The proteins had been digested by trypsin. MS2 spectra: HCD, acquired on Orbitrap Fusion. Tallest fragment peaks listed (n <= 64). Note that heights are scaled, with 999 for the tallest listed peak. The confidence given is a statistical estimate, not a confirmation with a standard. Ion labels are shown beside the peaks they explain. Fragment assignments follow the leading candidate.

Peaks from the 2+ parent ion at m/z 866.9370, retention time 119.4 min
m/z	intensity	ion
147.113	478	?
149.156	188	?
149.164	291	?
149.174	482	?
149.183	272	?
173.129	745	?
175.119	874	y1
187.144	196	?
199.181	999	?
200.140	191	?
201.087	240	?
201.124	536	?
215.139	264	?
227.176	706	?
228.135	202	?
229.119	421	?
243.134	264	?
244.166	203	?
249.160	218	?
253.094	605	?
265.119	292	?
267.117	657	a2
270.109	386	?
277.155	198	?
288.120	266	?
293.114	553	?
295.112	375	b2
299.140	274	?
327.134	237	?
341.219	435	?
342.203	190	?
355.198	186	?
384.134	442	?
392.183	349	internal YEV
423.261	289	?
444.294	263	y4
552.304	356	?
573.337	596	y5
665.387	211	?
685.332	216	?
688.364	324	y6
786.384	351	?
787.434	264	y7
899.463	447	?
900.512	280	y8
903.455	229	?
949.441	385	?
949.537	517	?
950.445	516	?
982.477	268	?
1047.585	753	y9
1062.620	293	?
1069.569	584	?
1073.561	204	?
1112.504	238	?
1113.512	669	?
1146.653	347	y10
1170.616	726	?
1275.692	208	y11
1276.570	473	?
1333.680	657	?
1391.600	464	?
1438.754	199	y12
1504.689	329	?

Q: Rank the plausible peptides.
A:
1. MYYEVFLVDEGVLR (secure)

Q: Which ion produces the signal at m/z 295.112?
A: m/z: 295.112 | Ion: b2 | Description: the first 2 residues (MY), charge 1+

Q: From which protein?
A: Alpha-2-macroglobulin family protein (HMPREF0397_0223, D5RAI8), residues 863 to 876.

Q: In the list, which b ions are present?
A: b2.

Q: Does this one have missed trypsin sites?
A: Zero.